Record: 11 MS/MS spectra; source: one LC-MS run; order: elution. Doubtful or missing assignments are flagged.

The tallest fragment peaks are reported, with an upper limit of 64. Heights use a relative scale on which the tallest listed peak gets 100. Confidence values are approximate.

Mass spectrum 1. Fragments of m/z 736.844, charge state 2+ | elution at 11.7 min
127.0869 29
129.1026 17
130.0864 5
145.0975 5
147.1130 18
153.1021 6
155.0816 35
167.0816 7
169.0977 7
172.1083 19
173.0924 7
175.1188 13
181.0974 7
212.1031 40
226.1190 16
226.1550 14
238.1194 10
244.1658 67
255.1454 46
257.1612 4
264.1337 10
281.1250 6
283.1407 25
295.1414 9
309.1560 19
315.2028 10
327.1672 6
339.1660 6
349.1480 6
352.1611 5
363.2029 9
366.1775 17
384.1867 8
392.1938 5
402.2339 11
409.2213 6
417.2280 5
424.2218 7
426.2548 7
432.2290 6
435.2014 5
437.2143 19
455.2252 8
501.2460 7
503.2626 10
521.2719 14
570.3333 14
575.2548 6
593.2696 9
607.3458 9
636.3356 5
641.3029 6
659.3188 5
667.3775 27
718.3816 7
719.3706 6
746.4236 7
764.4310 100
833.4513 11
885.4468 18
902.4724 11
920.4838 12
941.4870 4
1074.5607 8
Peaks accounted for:
a2 127.0869
y1-H2O 129.1026
y1-NH3 130.0864
int AT-CO 145.0975
y1 147.1130
b2 155.0816
int PA 169.0977
int AT 173.0924
b3 212.1031
int PGA 226.1190
y2-H2O 226.1550
y2 244.1658
a4 255.1454
b4 283.1407
y3 315.2028
int PGAT 327.1672
int PPPA 363.2029
b5-H2O 366.1775
b5 384.1867
y4 402.2339
y9-H3PO4++ 417.2280
int PPASA 424.2218
b6-H2O 437.2143
b6 455.2252
int PPPASA 521.2719
y7 667.3775
y8-H2O 746.4236
y8 764.4310
y9-H3PO4 833.4513
y10-H3PO4 920.4838
Match: GPGATASS[+79.9663]PPPASAPK (95%)
Share of listed intensity explained: 68%
Residues the ladder does not order: G1-P2, S7-S8, P10-A12

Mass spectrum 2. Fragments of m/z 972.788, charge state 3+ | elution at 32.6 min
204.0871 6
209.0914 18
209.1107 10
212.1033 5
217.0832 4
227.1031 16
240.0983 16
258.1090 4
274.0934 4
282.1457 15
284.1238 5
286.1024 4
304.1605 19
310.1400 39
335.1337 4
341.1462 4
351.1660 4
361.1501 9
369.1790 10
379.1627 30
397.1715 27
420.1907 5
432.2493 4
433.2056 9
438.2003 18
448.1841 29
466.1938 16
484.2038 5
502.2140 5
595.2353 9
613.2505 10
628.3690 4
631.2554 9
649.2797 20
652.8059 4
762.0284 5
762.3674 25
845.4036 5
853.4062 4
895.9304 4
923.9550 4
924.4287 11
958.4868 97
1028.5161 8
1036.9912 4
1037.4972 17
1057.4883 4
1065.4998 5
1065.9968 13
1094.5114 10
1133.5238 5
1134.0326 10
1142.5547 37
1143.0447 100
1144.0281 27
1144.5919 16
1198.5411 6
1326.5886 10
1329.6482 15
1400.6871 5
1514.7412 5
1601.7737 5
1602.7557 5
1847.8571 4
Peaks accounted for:
b2-H2O 209.0914
int PGG 212.1033
int SE 217.0832
b2 227.1031
int AGE-H2O 240.0983
int AGE 258.1090
int EPG 284.1238
y2 304.1605
b3-H2O 310.1400
int EPGG 341.1462
b4-H2O 397.1715
y3 433.2056
int PGGPE 438.2003
b5-H2O 484.2038
b5 502.2140
b6-H2O 613.2505
b6 631.2554
y5 649.2797
y6 762.3674
y16++ 845.4036
y17++ 895.9304
y18++ 924.4287
y8 958.4868
y20++ 1037.4972
y21-NH3++ 1057.4883
y21++ 1065.9968
y22++ 1094.5114
b24++ 1134.0326
y23++ 1143.0447
y24-H2O++ 1198.5411
y12 1329.6482
y13 1400.6871
y15 1602.7557
y18 1847.8571
Match: EPTSSEPGGPEGTSSN[+0.9840]AGEGKPVLSEEER isolated at M+1 (65%); else EPTSSEPGGPEGTSSNAGEGKPVLSEEER isolated at M+2 (25%)
Either deamidation, or the instrument picked a heavier isotope.

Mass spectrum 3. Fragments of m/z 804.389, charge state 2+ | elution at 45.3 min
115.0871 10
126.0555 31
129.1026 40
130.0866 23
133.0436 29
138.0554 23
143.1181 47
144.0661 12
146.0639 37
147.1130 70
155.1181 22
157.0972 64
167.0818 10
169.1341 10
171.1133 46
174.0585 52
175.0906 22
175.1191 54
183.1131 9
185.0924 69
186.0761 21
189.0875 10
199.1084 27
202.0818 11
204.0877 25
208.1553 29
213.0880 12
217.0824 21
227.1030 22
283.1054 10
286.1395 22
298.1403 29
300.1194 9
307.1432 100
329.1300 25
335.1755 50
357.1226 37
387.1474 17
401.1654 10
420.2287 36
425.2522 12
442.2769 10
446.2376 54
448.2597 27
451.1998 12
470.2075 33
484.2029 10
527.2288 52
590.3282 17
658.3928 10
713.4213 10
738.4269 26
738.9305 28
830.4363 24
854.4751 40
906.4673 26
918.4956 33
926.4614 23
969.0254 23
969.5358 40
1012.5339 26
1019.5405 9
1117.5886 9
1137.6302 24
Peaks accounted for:
y1-H2O 129.1026
y1-NH3 130.0866
imm. C(cam) 133.0436
y1 147.1130
a2 157.0972
b2-H2O 167.0818
b2 185.0924
int PSD 300.1194
y2 307.1432
b4 387.1474
y3 420.2287
y5 590.3282
y8 906.4673
y9 1019.5405
Match: SPSDNSLNTTGIIC[+57.0215]K isolated at M+1 (60%); else SPSDN[+0.9840]SLNTTGIIC[+57.0215]K (40%)
Either deamidation, or the instrument picked a heavier isotope.

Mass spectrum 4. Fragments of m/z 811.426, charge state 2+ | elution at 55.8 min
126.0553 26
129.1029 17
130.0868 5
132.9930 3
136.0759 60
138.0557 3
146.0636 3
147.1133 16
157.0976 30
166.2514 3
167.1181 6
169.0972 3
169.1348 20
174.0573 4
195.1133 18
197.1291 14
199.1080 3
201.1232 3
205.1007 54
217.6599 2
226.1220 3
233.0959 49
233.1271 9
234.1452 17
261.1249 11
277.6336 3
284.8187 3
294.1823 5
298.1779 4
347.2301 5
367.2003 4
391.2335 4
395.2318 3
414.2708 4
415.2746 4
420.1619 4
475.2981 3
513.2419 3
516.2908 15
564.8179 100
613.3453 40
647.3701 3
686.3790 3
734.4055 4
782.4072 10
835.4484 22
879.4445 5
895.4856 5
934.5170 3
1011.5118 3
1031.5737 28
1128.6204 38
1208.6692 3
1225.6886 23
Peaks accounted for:
y1-H2O 129.1029
y1-NH3 130.0868
imm. Y 136.0759
y1 147.1133
int PP-CO 167.1181
int PV-CO 169.1348
int PP 195.1133
int PV 197.1291
int VT 201.1232
a2 205.1007
b2 233.0959
int YP-CO 233.1271
y2 234.1452
int YP 261.1249
int PPV 294.1823
int PVT 298.1779
y3 347.2301
int PPPV 391.2335
int PPVT 395.2318
y10++ 516.2908
y11++ 564.8179
y12++ 613.3453
y6 647.3701
y7 734.4055
y8 835.4484
y9 934.5170
y10 1031.5737
y11 1128.6204
y12 1225.6886
Match: TMYPPPVTSTAQLSK isolated at M+1 (99%)
Share of listed intensity explained: 81%
Residues the ladder does not order: T1-M2, T10-Q12

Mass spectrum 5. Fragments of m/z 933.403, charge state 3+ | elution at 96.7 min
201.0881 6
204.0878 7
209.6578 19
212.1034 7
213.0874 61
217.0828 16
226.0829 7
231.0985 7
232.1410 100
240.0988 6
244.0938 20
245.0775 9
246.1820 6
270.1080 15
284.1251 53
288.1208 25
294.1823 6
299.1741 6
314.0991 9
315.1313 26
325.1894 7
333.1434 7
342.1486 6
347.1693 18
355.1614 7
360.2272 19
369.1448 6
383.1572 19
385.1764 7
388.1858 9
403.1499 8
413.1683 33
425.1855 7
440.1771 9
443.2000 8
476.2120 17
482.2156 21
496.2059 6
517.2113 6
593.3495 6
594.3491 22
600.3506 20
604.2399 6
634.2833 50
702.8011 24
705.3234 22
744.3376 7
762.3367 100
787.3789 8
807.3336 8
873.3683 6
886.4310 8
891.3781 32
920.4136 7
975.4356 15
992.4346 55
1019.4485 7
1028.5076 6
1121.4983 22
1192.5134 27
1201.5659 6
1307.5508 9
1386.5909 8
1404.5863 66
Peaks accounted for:
int AE 201.0881
int PD 213.0874
int ES 217.0828
int ET 231.0985
y2 232.1410
b3-H2O 244.0938
int DE 245.0775
int ESA-H2O 270.1080
int APD 284.1251
int ESA 288.1208
int ANL 299.1741
b4-H2O 315.1313
b4 333.1434
y3 347.1693
int APDA 355.1614
int ESAP 385.1764
int ADES 403.1499
int PDAE 413.1683
y4 476.2120
b6-H2O 517.2113
b7-H2O 604.2399
y6 634.2833
y14++ 702.8011
y7 705.3234
y8-H2O 744.3376
y8 762.3367
b9 807.3336
y9-H2O 873.3683
y9 891.3781
b10 920.4136
y10 992.4346
y12 1192.5134
y13 1307.5508
y14-H2O 1386.5909
y14 1404.5863
Match: SSSAMASANLADESAPDAETEGAGTEDGR isolated at M+1 (99%)
Share of listed intensity explained: 74%
Residues the ladder does not order: S1-A4, M5-N9, A11-A15, A18-E19, G24-T25, G28-R29

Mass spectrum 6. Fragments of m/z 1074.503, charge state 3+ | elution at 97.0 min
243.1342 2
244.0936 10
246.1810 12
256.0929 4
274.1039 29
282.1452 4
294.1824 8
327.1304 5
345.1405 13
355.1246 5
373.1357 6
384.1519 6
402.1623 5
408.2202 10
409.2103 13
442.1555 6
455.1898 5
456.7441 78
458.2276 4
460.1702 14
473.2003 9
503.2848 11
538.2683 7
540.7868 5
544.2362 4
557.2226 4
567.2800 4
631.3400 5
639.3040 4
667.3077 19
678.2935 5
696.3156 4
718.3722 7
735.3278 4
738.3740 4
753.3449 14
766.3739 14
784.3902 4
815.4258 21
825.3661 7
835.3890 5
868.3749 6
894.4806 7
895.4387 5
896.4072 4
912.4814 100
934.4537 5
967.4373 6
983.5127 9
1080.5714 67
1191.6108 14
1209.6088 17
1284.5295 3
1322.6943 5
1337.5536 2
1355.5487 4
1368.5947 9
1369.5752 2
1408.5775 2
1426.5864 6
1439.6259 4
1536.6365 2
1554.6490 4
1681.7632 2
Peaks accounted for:
int IE 243.1342
b3 244.0936
y2 246.1810
int GES-H2O 256.0929
int GES 274.1039
int SPP 282.1452
int PPV 294.1824
a4 345.1405
b4-H2O 355.1246
b4 373.1357
y8++ 408.2202
int PPVN[+0.9840] 409.2103
b5-H2O 442.1555
y9++ 456.7441
b5 460.1702
y5 503.2848
y11++ 540.7868
b6 557.2226
int PPVN[+0.9840]GT 567.2800
y6 631.3400
y7 718.3722
b8-H2O 735.3278
b8 753.3449
y8 815.4258
b9 868.3749
y9-H2O 894.4806
y9-NH3 895.4387
y9 912.4814
y10 983.5127
y11 1080.5714
y12-H2O 1191.6108
y12 1209.6088
b13 1284.5295
y13 1322.6943
b14-H2O 1337.5536
b14 1355.5487
b15-H2O 1408.5775
b15 1426.5864
b17-H2O 1536.6365
b17 1554.6490
Match: GEGESPPVN[+0.9840]GTEEAAGATGDAIEPAPPSQGAEVK isolated at M+1 (90%)
Share of listed intensity explained: 79%
Residues the ladder does not order: G1-G3, P7-V8, G10-E13, G16-A17, T18-A21, G30-E32, V33-K34

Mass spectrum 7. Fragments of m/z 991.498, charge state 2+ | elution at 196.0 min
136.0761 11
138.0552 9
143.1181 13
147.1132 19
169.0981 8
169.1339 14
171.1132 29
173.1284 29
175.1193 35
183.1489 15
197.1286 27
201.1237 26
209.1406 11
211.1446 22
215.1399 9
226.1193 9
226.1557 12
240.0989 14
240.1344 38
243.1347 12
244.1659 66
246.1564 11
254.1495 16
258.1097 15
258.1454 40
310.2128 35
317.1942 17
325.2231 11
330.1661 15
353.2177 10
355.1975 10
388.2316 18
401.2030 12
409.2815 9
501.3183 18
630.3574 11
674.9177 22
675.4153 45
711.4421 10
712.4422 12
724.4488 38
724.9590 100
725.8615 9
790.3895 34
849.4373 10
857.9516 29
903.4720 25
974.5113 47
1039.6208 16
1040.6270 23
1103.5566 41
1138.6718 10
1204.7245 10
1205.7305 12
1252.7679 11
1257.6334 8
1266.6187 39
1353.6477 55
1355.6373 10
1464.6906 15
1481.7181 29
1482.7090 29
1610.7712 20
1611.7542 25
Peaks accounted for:
imm. Y 136.0761
a2 143.1181
b2 171.1132
y1 175.1193
b3-H2O 240.1344
y2 246.1564
b3 258.1454
y3 317.1942
int SLE 330.1661
b4-H2O 353.2177
y4 388.2316
int ASLE 401.2030
y5 501.3183
y6 630.3574
y7 790.3895
y8 903.4720
y9 974.5113
y10 1103.5566
y11 1266.6187
y12 1353.6477
y13-NH3 1464.6906
y13 1481.7181
y13 M+1 1482.7090
Match: VASLEQSYEALC[+57.0215]ELAAAR isolated at M+1 (99%)
Share of listed intensity explained: 42%
Residues the ladder does not order: V1-A2, L4-E5

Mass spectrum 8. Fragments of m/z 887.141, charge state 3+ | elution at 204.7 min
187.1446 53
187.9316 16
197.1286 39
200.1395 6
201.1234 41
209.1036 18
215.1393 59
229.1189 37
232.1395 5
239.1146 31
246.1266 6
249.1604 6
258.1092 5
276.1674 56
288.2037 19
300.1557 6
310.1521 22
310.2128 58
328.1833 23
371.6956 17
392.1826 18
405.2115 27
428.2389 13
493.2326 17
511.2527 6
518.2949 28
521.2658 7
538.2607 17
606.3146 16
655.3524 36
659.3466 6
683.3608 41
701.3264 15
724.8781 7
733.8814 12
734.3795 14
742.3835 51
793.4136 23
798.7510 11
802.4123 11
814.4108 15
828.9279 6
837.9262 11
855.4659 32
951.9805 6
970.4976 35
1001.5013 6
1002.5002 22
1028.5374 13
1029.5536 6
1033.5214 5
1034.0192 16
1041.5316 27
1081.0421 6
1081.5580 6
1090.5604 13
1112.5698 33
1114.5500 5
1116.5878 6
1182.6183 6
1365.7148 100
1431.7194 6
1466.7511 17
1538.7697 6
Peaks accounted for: none made
Match: no peptide assigned

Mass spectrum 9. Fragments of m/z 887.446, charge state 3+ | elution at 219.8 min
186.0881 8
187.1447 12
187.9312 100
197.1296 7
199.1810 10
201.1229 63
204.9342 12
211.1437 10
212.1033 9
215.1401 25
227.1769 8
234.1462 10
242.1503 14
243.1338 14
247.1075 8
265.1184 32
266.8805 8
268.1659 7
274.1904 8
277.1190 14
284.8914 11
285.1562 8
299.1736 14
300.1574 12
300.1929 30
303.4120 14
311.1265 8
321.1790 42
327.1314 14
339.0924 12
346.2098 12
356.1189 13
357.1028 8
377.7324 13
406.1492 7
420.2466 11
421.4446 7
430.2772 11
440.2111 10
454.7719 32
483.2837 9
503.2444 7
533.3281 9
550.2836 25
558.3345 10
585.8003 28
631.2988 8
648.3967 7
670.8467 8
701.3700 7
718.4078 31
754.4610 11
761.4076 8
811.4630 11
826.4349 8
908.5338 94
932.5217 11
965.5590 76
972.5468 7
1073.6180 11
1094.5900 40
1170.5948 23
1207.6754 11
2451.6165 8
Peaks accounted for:
b2 201.1229
y2 234.1462
b3 300.1929
y3 321.1790
y4 420.2466
y5 533.3281
y7-NH3 701.3700
y7 718.4078
Match: TVVLSDDDFLGEFEC[+57.0215]TLGQIVSSK isolated at M+1 (90%)
Share of listed intensity explained: 18%
Residues the ladder does not order: T1-V2, L4-L17, G18-Q19, S23-K24

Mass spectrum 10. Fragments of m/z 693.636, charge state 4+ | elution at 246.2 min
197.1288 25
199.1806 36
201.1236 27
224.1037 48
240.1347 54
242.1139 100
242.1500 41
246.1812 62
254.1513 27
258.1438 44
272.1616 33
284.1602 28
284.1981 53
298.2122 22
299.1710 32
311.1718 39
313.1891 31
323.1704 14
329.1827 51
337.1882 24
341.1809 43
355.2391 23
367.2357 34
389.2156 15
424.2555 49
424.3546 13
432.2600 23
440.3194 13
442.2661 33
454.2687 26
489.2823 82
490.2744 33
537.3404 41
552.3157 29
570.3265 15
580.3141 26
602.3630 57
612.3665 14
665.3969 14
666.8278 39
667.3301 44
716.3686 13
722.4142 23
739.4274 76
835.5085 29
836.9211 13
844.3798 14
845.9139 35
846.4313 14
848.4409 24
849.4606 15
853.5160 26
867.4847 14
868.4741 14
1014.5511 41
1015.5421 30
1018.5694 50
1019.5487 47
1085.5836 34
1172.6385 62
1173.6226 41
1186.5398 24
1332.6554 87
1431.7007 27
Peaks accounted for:
int IGS-H2O 240.1347
b3 242.1500
y2 246.1812
int SIA-H2O 254.1513
int IGS 258.1438
int SIA 272.1616
int LLG 284.1981
int IAL 298.2122
b4 299.1710
int AIGS 329.1827
y3 432.2600
y4 489.2823
b7-H2O 552.3157
b7 570.3265
y5 602.3630
b8-H2O 665.3969
y11++ 666.8278
y11++ M+1 667.3301
y12++ 716.3686
y6 739.4274
b10-H2O 835.5085
y15-H2O++ 836.9211
y15++ 845.9139
b10 853.5160
y7 867.4847
y8 1014.5511
y9 1085.5836
y10 1172.6385
y11 1332.6554
y12 1431.7007
Match: GAIGSIALLGLLGTTVC[+57.0215]SAFQHLGWVK isolated at M+2 (99%)
Share of listed intensity explained: 53%
Residues the ladder does not order: G1-I3, S5-A7, L8-G10, G13-T15, V26-K27

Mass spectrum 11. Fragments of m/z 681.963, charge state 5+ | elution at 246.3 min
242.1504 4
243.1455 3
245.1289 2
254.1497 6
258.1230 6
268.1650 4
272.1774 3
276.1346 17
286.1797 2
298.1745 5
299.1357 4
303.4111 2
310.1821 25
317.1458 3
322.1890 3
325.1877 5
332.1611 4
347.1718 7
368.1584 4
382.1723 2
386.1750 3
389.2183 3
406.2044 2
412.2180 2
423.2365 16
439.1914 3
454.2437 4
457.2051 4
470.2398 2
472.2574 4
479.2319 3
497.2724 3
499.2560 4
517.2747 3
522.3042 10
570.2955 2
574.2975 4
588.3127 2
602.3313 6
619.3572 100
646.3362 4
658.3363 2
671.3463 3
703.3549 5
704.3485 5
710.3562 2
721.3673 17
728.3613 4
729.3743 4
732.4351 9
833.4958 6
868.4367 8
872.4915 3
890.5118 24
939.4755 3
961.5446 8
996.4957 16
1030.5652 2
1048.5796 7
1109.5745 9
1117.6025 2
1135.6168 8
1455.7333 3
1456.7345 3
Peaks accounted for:
int AGI 242.1504
b2 243.1455
int PF 245.1289
int AW 258.1230
int FQ 276.1346
int PVT 298.1745
y5++ 310.1821
int GTAS 317.1458
y2 322.1890
int PFS 332.1611
int FQA 347.1718
int IFQ 389.2183
y3-NH3 406.2044
y3 423.2365
b8++ 470.2398
int AWIT 472.2574
int PFSF 479.2319
y4 522.3042
b5 574.2975
y5-NH3 602.3313
y5 619.3572
b6-H2O 703.3549
b6-NH3 704.3485
b6 721.3673
y6 732.4351
y7 833.4958
b7 868.4367
y8-H2O 872.4915
y8 890.5118
b8 939.4755
y9 961.5446
b9 996.4957
y10-H2O 1030.5652
y10 1048.5796
b10 1109.5745
y11-H2O 1117.6025
y11 1135.6168
b13 1455.7333
b13 M+1 1456.7345
Match: KNPFSFFAGIFQAWITALGTASSAGTLPVTFR isolated at M+2 (75%); else KNPFSFFAGIFQ[+0.9840]AWITALGTASSAGTLPVTFR isolated at M+1 (20%)
Either deamidation, or the instrument picked a heavier isotope.

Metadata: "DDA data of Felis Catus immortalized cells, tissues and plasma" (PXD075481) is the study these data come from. Source species: Felis catus. Tissue homogenized in 8 M urea, reduced (TCEP), alkylated (iodoacetamide), trypsin digested, C18 cleaned; nanoLC DDA on Q Exactive HF, mostly 4 h gradients, three replicate runs per tissue. Sample details: material: brain tissue; health: healthy. The peptides come from proteins digested with trypsin. MS2 spectra: HCD, acquired on Q Exactive HF.